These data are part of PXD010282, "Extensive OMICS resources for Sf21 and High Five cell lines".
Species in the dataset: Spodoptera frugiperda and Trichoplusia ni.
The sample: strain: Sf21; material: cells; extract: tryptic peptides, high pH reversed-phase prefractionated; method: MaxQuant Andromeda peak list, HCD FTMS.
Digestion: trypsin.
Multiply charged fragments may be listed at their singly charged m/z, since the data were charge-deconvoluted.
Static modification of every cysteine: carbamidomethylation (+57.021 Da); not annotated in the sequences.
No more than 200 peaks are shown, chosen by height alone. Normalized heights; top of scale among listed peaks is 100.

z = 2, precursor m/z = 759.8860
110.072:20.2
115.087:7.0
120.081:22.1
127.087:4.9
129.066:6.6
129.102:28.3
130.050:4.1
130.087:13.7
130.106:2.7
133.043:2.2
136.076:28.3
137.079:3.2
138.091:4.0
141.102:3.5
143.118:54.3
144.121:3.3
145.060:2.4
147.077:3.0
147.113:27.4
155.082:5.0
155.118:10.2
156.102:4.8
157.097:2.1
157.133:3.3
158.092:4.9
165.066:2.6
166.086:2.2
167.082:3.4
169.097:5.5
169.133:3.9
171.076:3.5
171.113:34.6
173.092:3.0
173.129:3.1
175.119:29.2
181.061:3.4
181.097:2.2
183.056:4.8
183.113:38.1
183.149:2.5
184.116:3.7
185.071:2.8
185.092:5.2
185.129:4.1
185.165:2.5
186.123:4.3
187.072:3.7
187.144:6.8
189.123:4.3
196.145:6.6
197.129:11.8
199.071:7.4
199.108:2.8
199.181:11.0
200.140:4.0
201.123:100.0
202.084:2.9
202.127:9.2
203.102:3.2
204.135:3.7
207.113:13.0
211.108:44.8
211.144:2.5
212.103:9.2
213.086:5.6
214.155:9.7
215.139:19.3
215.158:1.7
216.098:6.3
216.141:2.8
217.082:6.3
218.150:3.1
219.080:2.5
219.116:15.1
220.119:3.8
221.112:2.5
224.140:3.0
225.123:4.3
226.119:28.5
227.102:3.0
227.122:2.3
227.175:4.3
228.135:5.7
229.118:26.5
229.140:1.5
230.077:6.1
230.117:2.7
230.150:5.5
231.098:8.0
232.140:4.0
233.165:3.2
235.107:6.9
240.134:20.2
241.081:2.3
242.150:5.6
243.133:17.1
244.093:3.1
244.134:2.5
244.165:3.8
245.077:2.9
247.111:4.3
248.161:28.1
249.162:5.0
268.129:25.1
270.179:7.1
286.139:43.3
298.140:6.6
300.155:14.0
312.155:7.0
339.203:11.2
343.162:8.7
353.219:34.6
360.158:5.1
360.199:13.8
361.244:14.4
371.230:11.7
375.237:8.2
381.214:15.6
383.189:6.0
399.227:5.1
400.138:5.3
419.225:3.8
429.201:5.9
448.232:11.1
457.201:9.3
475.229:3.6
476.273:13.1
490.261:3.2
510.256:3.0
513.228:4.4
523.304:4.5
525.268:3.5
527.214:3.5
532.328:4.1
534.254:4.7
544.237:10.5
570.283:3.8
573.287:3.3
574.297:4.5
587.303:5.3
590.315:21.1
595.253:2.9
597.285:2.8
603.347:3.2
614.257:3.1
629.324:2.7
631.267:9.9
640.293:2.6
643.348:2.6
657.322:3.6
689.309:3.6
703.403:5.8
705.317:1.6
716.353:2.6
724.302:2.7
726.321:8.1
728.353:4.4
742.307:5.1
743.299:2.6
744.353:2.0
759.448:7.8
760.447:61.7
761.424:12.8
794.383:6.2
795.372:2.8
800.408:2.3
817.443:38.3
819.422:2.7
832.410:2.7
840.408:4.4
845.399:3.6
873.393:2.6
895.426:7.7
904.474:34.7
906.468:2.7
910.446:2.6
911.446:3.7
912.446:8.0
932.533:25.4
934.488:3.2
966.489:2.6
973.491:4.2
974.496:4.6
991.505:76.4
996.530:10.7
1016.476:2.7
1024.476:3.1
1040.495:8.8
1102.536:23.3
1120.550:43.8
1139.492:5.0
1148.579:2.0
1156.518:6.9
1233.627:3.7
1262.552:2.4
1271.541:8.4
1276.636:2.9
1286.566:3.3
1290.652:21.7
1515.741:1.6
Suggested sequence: EVGLESSGGLNDITK, firm
Modified residues: none
Molecular formula: C63H107N17O26
Theoretical neutral mass: 1517.7573 Da
Error: +0.1 ppm
Backbone bonds with an ion: 12 of 14
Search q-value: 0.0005
Fragment annotation:
* 147.11 = y1 +K
* 248.16 = y2 +T
* 361.24 = y3 +I
* 476.27 = y4 +D
* 590.32 = y5 +N
* 703.40 = y6 +L
* 817.44 = y8 +GG
* 904.47 = y9 +S
* 991.51 = y10 +S
* 1120.55 = y11 +E
* 1233.63 = y12 +L
* 1290.65 = y13 +G
* 229.12 = b2 +EV
* 286.14 = b3 +G
* 399.23 = b4 +L
* 129.10 = y1-18
* 130.09 = y1-17
* 230.15 = y2-18
* 573.29 = y5-17
* 800.41 = y8-17
* 973.49 = y10-18
* 1102.54 = y11-18
* 211.11 = b2-18
* 268.13 = b3-18
* 381.21 = b4-18
* 510.26 = b5-18
* 597.29 = b6-18
* 911.45 = b10-18
* 201.12 = a2
* 371.23 = a4
* 143.12 = int. GL-28
* 145.06 = int. SG
* 157.10 = int. VG
* 171.11 = int. GL
* 187.14 = int. IT-28
* 197.13 = int. IT-18
* 199.07 = int. ES-18
* 200.14 = int. LN-28
* 202.08 = int. SGG
* 215.14 = int. IT
* 217.08 = int. ES
* 225.12 = int. LE-18
* 228.14 = int. LN
* 230.08 = int. ND
* 243.13 = int. LE
* 300.16 = int. GLE
* 343.16 = int. LND
* 130.11 = y1-18 iso1
* 144.12 = int. GL-28 iso1
* 202.13 = a2 iso1
* 216.14 = int. IT iso1
* 229.14 = int. LN iso1
* 244.13 = int. LE iso1
* 249.16 = y2 iso1
* 974.50 = y10-18 iso1